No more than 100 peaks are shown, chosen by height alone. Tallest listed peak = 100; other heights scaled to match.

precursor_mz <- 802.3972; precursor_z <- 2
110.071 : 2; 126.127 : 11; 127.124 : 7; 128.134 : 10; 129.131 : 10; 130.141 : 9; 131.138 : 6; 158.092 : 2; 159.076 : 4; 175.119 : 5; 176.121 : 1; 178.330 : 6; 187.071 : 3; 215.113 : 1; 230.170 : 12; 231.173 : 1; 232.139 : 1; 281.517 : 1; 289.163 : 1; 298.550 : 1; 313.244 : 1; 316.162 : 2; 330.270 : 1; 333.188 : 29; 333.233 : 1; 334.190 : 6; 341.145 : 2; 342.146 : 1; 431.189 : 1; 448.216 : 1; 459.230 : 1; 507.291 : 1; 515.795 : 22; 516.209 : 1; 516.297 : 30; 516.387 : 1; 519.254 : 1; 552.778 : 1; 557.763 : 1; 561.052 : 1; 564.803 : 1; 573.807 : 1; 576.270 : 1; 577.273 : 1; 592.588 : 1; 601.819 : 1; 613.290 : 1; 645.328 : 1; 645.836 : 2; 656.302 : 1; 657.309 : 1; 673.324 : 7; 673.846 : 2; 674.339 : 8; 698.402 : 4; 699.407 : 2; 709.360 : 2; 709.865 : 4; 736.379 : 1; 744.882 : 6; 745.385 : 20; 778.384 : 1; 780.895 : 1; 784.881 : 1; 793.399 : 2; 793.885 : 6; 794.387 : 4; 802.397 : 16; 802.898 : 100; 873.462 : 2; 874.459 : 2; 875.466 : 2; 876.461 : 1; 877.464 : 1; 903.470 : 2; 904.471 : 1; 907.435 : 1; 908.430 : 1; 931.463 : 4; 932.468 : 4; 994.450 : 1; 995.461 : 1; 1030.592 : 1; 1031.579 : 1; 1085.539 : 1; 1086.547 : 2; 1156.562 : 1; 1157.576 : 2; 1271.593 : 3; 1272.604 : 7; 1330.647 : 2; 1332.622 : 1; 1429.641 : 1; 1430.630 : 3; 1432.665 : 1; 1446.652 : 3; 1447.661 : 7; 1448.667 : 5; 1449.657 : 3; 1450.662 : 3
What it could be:
  DAAGSGDK[+229.1629]PGADTGR - 0.99
PTMs: a TMT 6/10/11-plex tag on K8; Formula: C61[13C]4H107N20[15N]O26; Mass error: -0.1 ppm; Backbone bonds with an ion: 13 of 14; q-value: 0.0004; Protein match: Large ribosomal subunit protein mL53 (MRPL53, Q96EL3); Species: Homo sapiens; Observed mass: 1602.780 Da; Order not fixed by the main ion series: G6-D7
Peaks accounted for:
* 333.19 = y_3
* 515.80 = y_8++
* 802.40 = precursor++
* 230.17 = intact tag
* 126.13 = reporter
* 128.13 = reporter
* 129.13 = reporter
* 130.14 = reporter
* 127.12 = reporter
* 673.32 = y_7
* 744.88 = y_14++
* 793.89 = precursor-NH3++
* 334.19 = y_3 isotope
* 131.14 = reporter
* 175.12 = y_1
* 159.08 = a_2
* 794.39 = precursor-NH3++ isotope
* 932.47 = b_8 isotope
* 931.46 = b_8
* 187.07 = b_2
* 1271.59 = b_12
* 316.16 = y_3-NH3
* 709.36 = y_13++
* 158.09 = y_1-NH3
* 341.15 = internal PGAD
* 673.85 = y_12++
* 903.47 = a_8
* 793.40 = precursor-H2O++
* 1156.56 = b_11
* 904.47 = a_8 isotope
* 656.30 = y_7-NH3
* 232.14 = y_2
* 231.17 = intact tag isotope
* 1030.59 = y_8
* 601.82 = y_10++
* 576.27 = y_6
* 1085.54 = b_10
* 448.22 = y_4
* 564.80 = y_9-NH3++
* 431.19 = y_4-NH3
* 645.33 = y_11++
* 215.11 = y_2-NH3
* 519.25 = y_5
* 176.12 = y_1 isotope
* 736.38 = y_14-NH3++

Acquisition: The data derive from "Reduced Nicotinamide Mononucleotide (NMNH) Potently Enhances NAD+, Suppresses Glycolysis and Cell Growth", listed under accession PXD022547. Sampled organism(s): Homo sapiens. The sample: material: cultured cells. Cleaved with trypsin. Fragment spectra were generated by HCD and measured on Orbitrap Fusion Lumos.